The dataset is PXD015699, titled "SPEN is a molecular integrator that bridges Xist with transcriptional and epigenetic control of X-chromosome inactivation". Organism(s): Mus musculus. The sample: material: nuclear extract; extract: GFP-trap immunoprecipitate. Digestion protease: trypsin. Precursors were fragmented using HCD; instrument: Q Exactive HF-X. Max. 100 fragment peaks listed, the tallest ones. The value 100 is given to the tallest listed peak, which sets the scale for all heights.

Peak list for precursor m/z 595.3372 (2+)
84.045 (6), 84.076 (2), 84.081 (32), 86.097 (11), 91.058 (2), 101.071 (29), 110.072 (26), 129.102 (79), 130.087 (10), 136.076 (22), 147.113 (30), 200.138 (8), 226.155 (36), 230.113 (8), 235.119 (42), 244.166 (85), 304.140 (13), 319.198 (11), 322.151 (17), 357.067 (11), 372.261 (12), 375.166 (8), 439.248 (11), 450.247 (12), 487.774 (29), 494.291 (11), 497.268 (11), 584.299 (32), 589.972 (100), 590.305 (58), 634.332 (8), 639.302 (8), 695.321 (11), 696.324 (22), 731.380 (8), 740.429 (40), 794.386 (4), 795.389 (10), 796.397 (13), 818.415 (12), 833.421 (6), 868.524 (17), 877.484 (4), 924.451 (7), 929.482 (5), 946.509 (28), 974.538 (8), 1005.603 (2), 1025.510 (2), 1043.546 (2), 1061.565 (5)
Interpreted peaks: 84.05 -> immonium Q-NH3 | 84.08 -> immonium K-NH3 | 86.10 -> immonium L/I | 101.07 -> immonium Q | 110.07 -> immonium H | 129.10 -> y1-H2O | 130.09 -> y1-NH3 | 147.11 -> y1 | 226.16 -> y2-H2O | 244.17 -> y2 | 304.14 -> int SPH-H2O | 322.15 -> int SPH | 439.25 -> y8++ | 450.25 -> b4 | 487.77 -> y9++ | 497.27 -> int PQSAL | 740.43 -> y7 | 833.42 -> b8 | 877.48 -> y8 | 929.48 -> b9-NH3 | 946.51 -> b9 | 974.54 -> y9 | 1061.57 -> y10
Possible identities: {"KSPHPQSALPK": "99%"}
Modifications: none
Error: -1.4 ppm
Backbone bonds with an ion: 7 of 10
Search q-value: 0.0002
Organism: Mus musculus
Observed mass: 1188.660 Da